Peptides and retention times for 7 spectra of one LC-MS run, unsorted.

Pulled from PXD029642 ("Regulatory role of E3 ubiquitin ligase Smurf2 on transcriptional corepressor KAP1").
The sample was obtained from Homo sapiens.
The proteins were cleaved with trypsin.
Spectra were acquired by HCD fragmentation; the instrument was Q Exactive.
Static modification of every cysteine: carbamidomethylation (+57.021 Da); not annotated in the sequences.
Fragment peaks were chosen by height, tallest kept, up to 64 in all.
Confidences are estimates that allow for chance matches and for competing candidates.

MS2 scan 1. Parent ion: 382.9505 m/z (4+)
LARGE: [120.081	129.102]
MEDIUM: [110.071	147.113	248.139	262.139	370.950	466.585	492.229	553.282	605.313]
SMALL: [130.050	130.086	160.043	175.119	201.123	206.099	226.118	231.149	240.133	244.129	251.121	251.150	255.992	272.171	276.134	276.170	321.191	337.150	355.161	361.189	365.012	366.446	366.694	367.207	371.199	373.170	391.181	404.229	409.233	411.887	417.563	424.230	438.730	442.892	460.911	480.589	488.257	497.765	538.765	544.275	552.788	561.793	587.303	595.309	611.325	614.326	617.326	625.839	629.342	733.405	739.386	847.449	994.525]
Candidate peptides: {"MFKQFNKLTEDK": "very strong, 99%"}
Assigned peaks: immonium F at 120.081 | y1-H2O at 129.102 | y1-NH3 at 130.086 | y1 at 147.113 | y2-H2O at 244.129 | int(QF-CO) at 248.139 | a2 at 251.121 | y2 at 262.139 | int(QF) at 276.134 | int(FK) at 276.170 | y6++ at 367.207 | y3-H2O at 373.170 | y3 at 391.181 | int(FKQ) at 404.229 | y10+++ at 417.563 | y7++ at 424.230 | y11+++ at 466.585 | y4 at 492.229 | y8++ at 497.765 | y9-H2O++ at 552.788 | y9-NH3++ at 553.282 | y9++ at 561.793 | y5-H2O at 587.303 | y5 at 605.313 | y10-NH3++ at 617.326 | y10++ at 625.839 | y6 at 733.405 | y7 at 847.449 | y8 at 994.525
tR = 38.2 min

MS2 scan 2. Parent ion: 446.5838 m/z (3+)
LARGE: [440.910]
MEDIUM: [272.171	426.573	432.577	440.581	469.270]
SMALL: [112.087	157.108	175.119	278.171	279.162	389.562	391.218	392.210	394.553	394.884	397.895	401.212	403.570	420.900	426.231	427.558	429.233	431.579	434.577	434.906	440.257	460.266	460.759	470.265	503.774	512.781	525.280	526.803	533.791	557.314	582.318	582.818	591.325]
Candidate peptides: {"ERLRPEREPR": "very strong, 99%"}
Assigned peaks: immonium R-NH3 at 112.087 | y1-H2O at 157.108 | y1 at 175.119 | y2 at 272.171 | b4++ at 278.171 | y4++ at 279.162 | b6++ at 391.218 | y6++ at 392.210 | y3 at 401.212 | y9+++ at 403.570 | prec-H2O+++ at 440.581 | prec-NH3+++ at 440.910 | b7-H2O++ at 460.266 | b7-NH3++ at 460.759 | b7++ at 469.270 | y7++ at 470.265 | b8-NH3++ at 525.280 | y8++ at 526.803 | b8++ at 533.791 | y4 at 557.314 | b9++ at 582.318
tR = 15.4 min

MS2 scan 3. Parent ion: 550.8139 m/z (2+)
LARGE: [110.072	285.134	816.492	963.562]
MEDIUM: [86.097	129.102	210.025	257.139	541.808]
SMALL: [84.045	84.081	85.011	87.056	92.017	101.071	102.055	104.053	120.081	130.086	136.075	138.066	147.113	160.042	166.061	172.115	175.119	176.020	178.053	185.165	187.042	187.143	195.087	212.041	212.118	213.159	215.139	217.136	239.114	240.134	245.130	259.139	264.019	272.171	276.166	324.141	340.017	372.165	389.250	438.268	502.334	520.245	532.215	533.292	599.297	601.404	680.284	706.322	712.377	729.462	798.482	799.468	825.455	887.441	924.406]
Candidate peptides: {"HFSQVIITR": "very strong, 99%"}
Assigned peaks: immonium Q-NH3 at 84.045 | immonium L/I at 86.097 | immonium Q at 101.071 | immonium H at 110.072 | immonium F at 120.081 | y1 at 175.119 | int(VI-CO) at 185.165 | int(IT-CO) at 187.143 | int(VI) at 213.159 | int(IT) at 215.139 | a2 at 257.139 | y2-NH3 at 259.139 | y2 at 276.166 | b2 at 285.134 | b3 at 372.165 | y3 at 389.250 | y4 at 502.334 | prec-H2O++ at 541.808 | b5 at 599.297 | y5 at 601.404 | b6 at 712.377 | y6 at 729.462 | y7-H2O at 798.482 | y7-NH3 at 799.468 | y7 at 816.492 | b7 at 825.455 | y8 at 963.562
tR = 36.2 min

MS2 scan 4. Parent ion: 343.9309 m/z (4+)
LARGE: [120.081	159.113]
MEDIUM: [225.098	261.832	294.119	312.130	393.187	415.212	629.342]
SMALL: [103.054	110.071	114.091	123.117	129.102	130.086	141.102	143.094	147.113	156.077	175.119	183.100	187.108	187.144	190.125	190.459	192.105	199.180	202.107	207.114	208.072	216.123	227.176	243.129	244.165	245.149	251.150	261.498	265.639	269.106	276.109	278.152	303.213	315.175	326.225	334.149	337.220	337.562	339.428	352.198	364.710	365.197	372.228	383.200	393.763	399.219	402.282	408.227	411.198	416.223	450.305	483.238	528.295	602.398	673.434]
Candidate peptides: {"SHSVFSVTIHMK": "very strong, 99%"}
Assigned peaks: immonium H at 110.071 | immonium F at 120.081 | y1-H2O at 129.102 | y1-NH3 at 130.086 | y1 at 147.113 | int(SV-CO) at 159.113 | int(SV) at 187.108 | b2 at 225.098 | int(IH) at 251.150 | int(HM) at 269.106 | y2 at 278.152 | b3-H2O at 294.119 | b3 at 312.130 | y5++ at 315.175 | prec-H2O++++ at 339.428 | int(TIH) at 352.198 | y6++ at 364.710 | a4 at 383.200 | b4-H2O at 393.187 | y7-H2O++ at 399.219 | y7++ at 408.227 | b4 at 411.198 | y3 at 415.212 | int(TIHM) at 483.238 | y4 at 528.295 | y5 at 629.342
tR = 45.3 min

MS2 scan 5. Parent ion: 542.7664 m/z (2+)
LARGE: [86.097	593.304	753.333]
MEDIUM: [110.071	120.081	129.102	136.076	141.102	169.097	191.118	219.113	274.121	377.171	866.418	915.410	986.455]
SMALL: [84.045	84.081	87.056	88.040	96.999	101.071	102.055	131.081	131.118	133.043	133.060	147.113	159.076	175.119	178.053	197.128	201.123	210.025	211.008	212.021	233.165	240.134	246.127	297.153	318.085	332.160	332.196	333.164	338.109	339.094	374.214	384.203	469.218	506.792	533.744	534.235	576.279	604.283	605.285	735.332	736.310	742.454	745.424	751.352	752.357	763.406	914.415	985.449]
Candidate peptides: {"AFICPSSFR": "very strong, 98%"}
Assigned peaks: immonium L/I at 86.097 | immonium F at 120.081 | immonium C(cam) at 133.043 | y1 at 175.119 | a2 at 191.118 | b2 at 219.113 | int(IC-CO) at 246.127 | int(IC) at 274.121 | y5++ at 297.153 | b3 at 332.196 | y6++ at 377.171 | y5-NH3 at 576.279 | y5 at 593.304 | y6-NH3 at 736.310 | y6 at 753.333 | y7 at 866.418
tR = 50.5 min

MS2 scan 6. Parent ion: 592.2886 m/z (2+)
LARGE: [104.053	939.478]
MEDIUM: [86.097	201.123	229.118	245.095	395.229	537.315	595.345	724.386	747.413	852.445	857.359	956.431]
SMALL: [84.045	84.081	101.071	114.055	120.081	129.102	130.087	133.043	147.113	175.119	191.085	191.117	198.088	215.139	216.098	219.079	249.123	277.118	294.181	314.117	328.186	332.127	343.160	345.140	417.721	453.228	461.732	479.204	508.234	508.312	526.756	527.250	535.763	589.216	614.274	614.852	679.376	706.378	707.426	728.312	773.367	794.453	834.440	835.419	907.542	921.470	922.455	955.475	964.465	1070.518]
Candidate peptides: {"(ac)-AMSQESLTFK": "very strong, 99%"}
Assigned peaks: immonium E-H2O at 84.045 | immonium K-NH3 at 84.081 | immonium L/I at 86.097 | immonium Q at 101.071 | immonium M at 104.053 | b1 at 114.055 | immonium F at 120.081 | y1-H2O at 129.102 | y1-NH3 at 130.087 | y1 at 147.113 | int(MS-CO) at 191.085 | int(SQ-H2O) at 198.088 | int(SL) at 201.123 | int(LT) at 215.139 | int(SQ) at 216.098 | int(MS) at 219.079 | b2 at 245.095 | int(TF) at 249.123 | y2 at 294.181 | b3-H2O at 314.117 | b3 at 332.127 | int(SQE) at 345.140 | y3 at 395.229 | y7-H2O++ at 417.721 | y8-NH3++ at 461.732 | y4 at 508.312 | y9-H2O++ at 526.756 | y9-NH3++ at 527.250 | y9++ at 535.763 | y5 at 595.345 | y6-H2O at 706.378 | y6 at 724.386 | y7-H2O at 834.440 | y7-NH3 at 835.419 | y7 at 852.445 | y8-H2O at 921.470 | y8-NH3 at 922.455 | y8 at 939.478 | y9 at 1070.518
tR = 53.1 min

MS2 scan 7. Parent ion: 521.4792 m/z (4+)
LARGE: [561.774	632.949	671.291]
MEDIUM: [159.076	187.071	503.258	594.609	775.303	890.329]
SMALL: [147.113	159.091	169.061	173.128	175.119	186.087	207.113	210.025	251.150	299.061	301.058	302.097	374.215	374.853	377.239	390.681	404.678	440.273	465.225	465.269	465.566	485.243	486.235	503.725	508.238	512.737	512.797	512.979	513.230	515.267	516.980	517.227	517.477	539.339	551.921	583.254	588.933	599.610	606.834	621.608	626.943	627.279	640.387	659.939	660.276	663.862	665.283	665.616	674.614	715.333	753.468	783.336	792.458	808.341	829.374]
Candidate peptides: {"ADDQMERDHRNPDEQAR": "very strong, 99%"}
Assigned peaks: a2 at 159.076 | b2-H2O at 169.061 | y1 at 175.119 | b2 at 187.071 | b3 at 302.097 | y3 at 374.215 | y9+++ at 374.853 | y11+++ at 465.225 | y4-H2O at 485.243 | y4-NH3 at 486.235 | y4 at 503.258 | y12+++ at 508.238 | prec-H2O++++ at 516.980 | prec-NH3++++ at 517.227 | prec-NH3++++ isotope at 517.477 | y13+++ at 551.921 | y9++ at 561.774 | y14+++ at 594.609 | y15+++ at 632.949 | y16+++ at 671.291 | y6 at 715.333 | y7 at 829.374
Another precursor seems to contribute: SFNHNAHLTVHKR, 3+, precursor 520.94. Ions: y3 at 440.273 | y4 at 539.339 | y5 at 640.387 | y6 at 753.468
tR = 18.3 min